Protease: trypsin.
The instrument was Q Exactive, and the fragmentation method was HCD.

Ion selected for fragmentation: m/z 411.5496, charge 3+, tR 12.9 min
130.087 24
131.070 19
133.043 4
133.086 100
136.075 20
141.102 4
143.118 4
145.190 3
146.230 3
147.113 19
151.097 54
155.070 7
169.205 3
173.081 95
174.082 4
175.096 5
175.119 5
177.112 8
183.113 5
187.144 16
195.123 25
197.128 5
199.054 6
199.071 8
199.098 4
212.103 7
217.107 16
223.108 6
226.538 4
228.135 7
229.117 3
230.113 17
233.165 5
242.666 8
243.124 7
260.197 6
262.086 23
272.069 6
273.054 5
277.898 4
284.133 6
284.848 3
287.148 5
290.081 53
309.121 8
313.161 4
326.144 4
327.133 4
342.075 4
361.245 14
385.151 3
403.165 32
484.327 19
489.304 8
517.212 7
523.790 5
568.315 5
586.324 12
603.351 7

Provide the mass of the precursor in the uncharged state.
The neutral mass is 1231.627 Da, from (m/z − 1.00728) × 3.

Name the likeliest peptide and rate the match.
C[+57.0215]EININGATLK [99%]

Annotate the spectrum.
y1-NH3 130.087
a1 133.043
y1 147.113
GAT-H2O internal 212.103
GAT internal 230.113
y2 260.197
a2 262.086
b2-H2O 272.069
b2 290.081
y3 361.245
b3-H2O 385.151
b3 403.165
y5 489.304
b4 517.212
y6-NH3 586.324
y6 603.351

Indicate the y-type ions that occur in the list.
y1, y2, y3, y5 and y6.

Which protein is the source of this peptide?
Fibrillin-1 (FBN1, P35555), residues 862 to 872.

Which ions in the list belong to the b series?
b2, b3 and b4.